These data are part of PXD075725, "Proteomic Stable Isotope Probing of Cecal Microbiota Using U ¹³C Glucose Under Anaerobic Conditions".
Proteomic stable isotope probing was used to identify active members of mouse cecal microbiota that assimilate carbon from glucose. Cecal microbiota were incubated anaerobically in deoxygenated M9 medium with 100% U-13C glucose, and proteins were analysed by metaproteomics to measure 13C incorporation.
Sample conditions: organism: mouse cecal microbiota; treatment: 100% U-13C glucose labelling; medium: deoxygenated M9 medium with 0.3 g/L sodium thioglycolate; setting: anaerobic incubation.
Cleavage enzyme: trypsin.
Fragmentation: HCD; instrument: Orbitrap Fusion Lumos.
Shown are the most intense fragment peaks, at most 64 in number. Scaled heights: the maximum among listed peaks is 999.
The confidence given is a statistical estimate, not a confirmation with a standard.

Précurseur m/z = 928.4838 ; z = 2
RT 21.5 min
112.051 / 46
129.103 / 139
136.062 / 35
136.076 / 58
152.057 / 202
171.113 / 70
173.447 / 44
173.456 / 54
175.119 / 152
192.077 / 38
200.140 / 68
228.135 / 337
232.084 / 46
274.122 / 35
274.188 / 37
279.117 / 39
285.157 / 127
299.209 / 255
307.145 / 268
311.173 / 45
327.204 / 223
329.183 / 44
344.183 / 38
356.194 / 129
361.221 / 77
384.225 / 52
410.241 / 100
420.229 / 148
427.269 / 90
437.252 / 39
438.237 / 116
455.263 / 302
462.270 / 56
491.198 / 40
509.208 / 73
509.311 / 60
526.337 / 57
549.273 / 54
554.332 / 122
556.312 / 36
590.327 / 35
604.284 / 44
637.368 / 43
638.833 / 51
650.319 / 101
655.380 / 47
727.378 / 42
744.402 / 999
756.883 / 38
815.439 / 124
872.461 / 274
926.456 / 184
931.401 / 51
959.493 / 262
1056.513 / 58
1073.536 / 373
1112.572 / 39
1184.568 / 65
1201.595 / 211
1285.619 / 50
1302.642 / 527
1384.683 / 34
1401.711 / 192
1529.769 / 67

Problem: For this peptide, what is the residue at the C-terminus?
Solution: Arginine, written R.

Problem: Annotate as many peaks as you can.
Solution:
y1 175.12
y2 274.19
y3 361.22
y4 462.27
y6 590.33
y8 744.40
y9 815.44
y10 872.46
y11 959.49
y12 1073.54
y13 1201.60
y14 1302.64
y15 1401.71
y16 1529.77
b2 171.11
b3 228.14
b4 327.20
b5 455.26
b6 554.33
b7 655.38
b12 1112.57
y8-NH3 727.38
y12-NH3 1056.51
y13-NH3 1184.57
y14-NH3 1285.62
y15-NH3 1384.68
y16-NH3^2 756.88
b5-H2O 437.25
b5-NH3 438.24
b7-H2O 637.37
a3 200.14
a4 299.21
a5 427.27
a6 526.34
internal-GVQ 285.16
internal-QVT-H2O 311.17
internal-QVT 329.18
internal-AGVQ 356.19
internal-GVQV 384.23

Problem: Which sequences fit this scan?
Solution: VAGVQVTQNSGAPGGATSVR (0.99)

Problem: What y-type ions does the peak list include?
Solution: y1, y2, y3, y4, y6, y8, y9, y10, y11, y12, y13, y14, y15 and y16.

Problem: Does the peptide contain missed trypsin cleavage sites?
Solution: None.

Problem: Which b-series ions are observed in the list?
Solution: b2, b3, b4, b5, b6, b7 and b12.

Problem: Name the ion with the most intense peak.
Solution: For m/z 744.402, the assignment is y8: the last 8 residues (PGGATSVR), charge 1+.